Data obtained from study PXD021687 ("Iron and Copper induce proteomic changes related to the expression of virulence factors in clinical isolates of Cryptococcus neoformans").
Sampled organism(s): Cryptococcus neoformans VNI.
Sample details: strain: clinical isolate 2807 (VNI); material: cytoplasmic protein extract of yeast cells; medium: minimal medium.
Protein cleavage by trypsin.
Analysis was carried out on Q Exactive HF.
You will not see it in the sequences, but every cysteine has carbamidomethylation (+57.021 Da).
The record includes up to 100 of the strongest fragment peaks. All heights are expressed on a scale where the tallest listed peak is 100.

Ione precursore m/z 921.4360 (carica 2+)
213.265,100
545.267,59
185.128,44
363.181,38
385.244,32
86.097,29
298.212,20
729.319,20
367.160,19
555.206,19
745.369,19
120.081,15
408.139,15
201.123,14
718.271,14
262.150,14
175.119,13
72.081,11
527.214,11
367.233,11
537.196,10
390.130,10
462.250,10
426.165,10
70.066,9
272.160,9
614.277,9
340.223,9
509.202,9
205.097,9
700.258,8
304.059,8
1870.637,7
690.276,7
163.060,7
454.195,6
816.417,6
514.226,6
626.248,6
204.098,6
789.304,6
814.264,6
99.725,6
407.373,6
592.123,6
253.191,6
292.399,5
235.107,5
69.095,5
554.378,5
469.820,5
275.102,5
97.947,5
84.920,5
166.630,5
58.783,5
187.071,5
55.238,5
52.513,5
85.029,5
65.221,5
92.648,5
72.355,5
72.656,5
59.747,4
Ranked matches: {"GFVSTNDAAYASIPADSR": "90%"}
Formula: C79H120N22O29
Calculated mass: 1840.8592 Da
Precursor mass error: -0.9 ppm
Matched intensity: 22%
Bonds covered: 5 of 17
Protein: Inorganic pyrophosphatase (CNAG_02545, J9VM09)
Precursor neutral mass: 1840.857 Da
Stretches of unproven order: G1-F2, V3-Y10, A11-I13, P14-D16
Fragment ions: 70.066 = Imm-P, 72.081 = Imm-V, 86.097 = Imm-L/I, 120.081 = Imm-F, 175.119 = y(1), 205.097 = b(2), 262.150 = y(2), 272.160 = ASI internal, 545.267 = y(5), 816.417 = y(8)